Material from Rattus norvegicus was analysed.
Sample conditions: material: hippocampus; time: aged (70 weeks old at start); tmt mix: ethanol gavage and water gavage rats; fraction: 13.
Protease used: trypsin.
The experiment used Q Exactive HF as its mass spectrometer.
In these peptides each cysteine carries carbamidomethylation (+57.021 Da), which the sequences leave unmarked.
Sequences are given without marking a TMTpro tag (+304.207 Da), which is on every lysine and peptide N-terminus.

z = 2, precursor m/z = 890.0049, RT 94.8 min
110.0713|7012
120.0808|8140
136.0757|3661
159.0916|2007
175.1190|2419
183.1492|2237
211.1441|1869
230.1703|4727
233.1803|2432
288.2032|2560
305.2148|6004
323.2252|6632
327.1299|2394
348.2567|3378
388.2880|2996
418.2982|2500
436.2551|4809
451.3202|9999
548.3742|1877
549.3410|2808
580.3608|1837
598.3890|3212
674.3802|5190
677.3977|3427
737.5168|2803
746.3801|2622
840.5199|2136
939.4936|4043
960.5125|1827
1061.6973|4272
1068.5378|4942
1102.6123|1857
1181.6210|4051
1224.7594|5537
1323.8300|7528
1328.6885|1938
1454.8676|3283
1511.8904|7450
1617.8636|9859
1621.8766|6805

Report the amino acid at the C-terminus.
Lysine, written K.

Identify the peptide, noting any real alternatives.
MLQFDELFK, 99%

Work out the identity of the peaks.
[(120.0808, "immonium F"), (305.2148, "intact tag"), (436.2551, "b1"), (451.3202, "y1"), (549.3410, "b2"), (598.3890, "y2"), (677.3977, "b3"), (840.5199, "y4"), (939.4936, "b5"), (1068.5378, "b6"), (1102.6123, "y6"), (1181.6210, "b7"), (1328.6885, "b8")]

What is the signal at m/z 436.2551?
The peak at m/z 436.2551 is b1: the first residue (M), charge 1+.